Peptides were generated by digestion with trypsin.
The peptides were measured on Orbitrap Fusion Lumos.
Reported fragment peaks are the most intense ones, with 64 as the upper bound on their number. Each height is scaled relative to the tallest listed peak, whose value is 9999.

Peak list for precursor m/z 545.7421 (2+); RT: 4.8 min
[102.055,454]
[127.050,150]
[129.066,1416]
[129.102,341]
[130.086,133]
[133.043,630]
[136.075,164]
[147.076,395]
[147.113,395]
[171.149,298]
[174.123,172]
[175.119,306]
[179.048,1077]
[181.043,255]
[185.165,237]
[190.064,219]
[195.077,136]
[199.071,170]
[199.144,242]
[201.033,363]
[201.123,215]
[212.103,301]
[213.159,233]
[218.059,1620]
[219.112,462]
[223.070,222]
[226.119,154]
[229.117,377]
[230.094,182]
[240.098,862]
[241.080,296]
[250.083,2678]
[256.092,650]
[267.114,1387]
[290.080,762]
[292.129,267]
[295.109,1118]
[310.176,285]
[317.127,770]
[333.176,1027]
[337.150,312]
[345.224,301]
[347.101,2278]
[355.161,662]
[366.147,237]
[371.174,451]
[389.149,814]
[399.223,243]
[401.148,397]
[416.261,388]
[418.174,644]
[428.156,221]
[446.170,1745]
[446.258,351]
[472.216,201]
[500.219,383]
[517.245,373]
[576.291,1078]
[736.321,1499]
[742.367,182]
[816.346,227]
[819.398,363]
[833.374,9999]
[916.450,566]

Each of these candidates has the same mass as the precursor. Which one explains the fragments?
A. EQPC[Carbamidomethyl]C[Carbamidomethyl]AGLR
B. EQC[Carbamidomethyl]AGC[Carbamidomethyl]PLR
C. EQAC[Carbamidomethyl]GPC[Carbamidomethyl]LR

(A)

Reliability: very high
Peak assignments: y7 (833.374), y6 (736.321), y5 (576.291), b2-H2O (240.098), b3 (355.161), imm(C(cam)) (133.043), a1 (102.055), y4 (416.261), b3-H2O (337.150), y1 (175.119), y3 (345.224), b2-NH3 (241.080), y7-NH3 (816.346)